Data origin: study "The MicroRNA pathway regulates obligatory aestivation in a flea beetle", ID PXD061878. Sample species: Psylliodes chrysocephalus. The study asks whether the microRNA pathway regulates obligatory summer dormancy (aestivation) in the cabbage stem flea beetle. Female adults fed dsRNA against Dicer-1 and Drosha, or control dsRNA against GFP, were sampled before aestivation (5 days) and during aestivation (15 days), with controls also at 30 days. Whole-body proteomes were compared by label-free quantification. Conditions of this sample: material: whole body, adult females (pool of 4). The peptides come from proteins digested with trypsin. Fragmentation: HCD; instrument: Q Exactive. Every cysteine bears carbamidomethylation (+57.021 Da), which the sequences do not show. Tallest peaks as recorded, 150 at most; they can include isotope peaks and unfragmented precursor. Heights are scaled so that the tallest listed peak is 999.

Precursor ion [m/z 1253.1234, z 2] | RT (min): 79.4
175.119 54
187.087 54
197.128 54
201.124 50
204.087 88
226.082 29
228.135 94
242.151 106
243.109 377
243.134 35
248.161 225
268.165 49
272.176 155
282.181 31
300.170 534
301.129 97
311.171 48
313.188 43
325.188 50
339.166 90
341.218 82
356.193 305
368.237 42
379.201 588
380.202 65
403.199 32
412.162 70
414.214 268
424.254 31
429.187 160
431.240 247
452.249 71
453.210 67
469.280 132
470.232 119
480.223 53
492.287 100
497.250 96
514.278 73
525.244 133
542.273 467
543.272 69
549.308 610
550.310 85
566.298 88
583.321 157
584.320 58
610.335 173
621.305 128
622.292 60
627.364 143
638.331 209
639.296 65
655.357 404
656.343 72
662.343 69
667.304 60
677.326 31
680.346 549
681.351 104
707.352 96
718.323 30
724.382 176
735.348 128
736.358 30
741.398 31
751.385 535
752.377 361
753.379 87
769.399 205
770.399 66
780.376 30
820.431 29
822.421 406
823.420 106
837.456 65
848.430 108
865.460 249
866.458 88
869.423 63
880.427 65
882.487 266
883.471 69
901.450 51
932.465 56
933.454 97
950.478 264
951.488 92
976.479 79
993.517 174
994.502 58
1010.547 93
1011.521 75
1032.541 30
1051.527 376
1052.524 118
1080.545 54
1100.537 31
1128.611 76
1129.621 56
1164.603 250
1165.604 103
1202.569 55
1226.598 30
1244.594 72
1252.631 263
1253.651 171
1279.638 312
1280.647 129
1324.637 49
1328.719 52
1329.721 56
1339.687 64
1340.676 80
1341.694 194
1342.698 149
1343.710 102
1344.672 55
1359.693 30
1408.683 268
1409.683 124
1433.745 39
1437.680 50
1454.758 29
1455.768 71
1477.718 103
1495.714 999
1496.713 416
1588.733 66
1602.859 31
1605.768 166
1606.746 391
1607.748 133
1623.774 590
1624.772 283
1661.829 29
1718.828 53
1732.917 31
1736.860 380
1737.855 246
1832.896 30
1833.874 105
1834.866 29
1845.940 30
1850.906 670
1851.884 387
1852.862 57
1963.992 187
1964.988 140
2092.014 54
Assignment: LWNQLNLQSEDLTQAAMGIMTK (0.99)
Modifications: none
Formula: C108H177N29O35S2
Share of listed intensity explained: 72%
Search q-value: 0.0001
Source protein: Delta(3,5)-Delta(2,4)-dienoyl-CoA isomerase, mitochondrial (PSYICH_LOCUS7650, A0A9P0GBH5)
Position in protein: 229-250
Precursor neutral mass: 2504.232 Da
Marked peaks: y(2) at 248.161 | y(3) at 379.201 | y(4) at 492.287 | y(5) at 549.308 | y(6) at 680.346 | y(7) at 751.385 | y(8) at 822.421 | y(9) at 950.478 | y(10) at 1051.527 | y(11) at 1164.603 | y(12) at 1279.638 | y(13) at 1408.683 | y(14) at 1495.714 | y(15) at 1623.774 | y(16) at 1736.860 | y(17) at 1850.906 | y(18) at 1963.992 | b(2) at 300.170 | b(3) at 414.214 | b(4) at 542.273 | b(5) at 655.357 | b(6) at 769.399 | b(7) at 882.487 | b(8) at 1010.547 | y(6)-H2O at 662.343 | y(9)-H2O at 932.465 | y(9)-NH3 at 933.454 | y(15)-H2O at 1605.768 | y(15)-NH3 at 1606.746 | y(17)-H2O at 1832.896 | y(17)-NH3 at 1833.874 | b(4)-NH3 at 525.244 | b(5)-NH3 at 638.331 | b(6)-NH3 at 752.377 | b(7)-NH3 at 865.460 | b(8)-NH3 at 993.517 | b(9)-NH3 at 1080.545 | a(2) at 272.176 | a(4) at 514.278 | a(5) at 627.364 | int(LN) at 228.135 | int(QL) at 242.151 | int(NQ) at 243.109 | int(WN) at 301.129 | int(LNL) at 341.218 | int(NQL) at 356.193 | int(GIMT) at 403.199 | int(WNQ) at 429.187 | int(QLNL) at 469.280 | y(3)+i at 380.202 | b(4)+i at 543.272 | y(5)+i at 550.310 | y(6)+i at 681.351 | b(6)-NH3+i at 753.379 | b(6)+i at 770.399 | y(8)+i at 823.420 | b(7)-NH3+i at 866.458 | y(9)+i at 951.488 | y(10)+i at 1052.524 | y(11)+i at 1165.604 | y(12)+i at 1280.647 | y(13)+i at 1409.683 | y(14)+i at 1496.713 | y(15)-NH3+i at 1607.748 | y(15)+i at 1624.772 | y(16)+i at 1737.855 | y(17)-NH3+i at 1834.866 | y(18)+i at 1964.988